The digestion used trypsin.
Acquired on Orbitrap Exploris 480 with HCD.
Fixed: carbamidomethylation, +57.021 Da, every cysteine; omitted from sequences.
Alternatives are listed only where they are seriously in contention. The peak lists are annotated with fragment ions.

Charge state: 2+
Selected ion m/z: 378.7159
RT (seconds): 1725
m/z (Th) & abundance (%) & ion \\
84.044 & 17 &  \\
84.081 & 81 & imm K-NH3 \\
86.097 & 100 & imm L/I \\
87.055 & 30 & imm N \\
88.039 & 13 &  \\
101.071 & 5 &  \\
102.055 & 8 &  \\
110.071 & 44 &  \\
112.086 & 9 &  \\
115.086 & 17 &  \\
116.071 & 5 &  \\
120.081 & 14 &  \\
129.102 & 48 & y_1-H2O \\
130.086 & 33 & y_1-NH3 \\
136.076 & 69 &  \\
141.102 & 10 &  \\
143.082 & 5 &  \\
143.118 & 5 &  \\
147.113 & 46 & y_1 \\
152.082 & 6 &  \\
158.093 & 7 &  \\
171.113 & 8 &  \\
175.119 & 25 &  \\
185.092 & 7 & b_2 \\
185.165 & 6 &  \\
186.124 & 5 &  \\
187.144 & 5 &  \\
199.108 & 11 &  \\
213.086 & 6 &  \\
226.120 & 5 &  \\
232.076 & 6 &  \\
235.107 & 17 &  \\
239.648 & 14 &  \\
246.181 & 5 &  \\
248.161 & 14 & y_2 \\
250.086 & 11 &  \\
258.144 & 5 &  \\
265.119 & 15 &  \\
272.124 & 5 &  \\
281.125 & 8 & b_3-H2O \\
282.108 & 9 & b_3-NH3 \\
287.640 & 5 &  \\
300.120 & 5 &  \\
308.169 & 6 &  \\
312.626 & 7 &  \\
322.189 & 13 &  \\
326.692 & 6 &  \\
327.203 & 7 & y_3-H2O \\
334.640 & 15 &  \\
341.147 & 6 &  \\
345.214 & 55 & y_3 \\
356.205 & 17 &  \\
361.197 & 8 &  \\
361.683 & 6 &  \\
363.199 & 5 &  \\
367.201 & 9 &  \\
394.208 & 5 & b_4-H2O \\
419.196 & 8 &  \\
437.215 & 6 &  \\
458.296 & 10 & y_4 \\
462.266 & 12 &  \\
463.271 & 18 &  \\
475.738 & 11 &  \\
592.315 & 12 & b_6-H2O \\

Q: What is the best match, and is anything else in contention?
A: SPNLPTK [firm]

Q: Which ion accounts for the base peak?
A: The ion at m/z 86.097 is imm L/I, corresponding to the immonium ion of leucine or isoleucine.

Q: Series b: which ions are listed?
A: b2.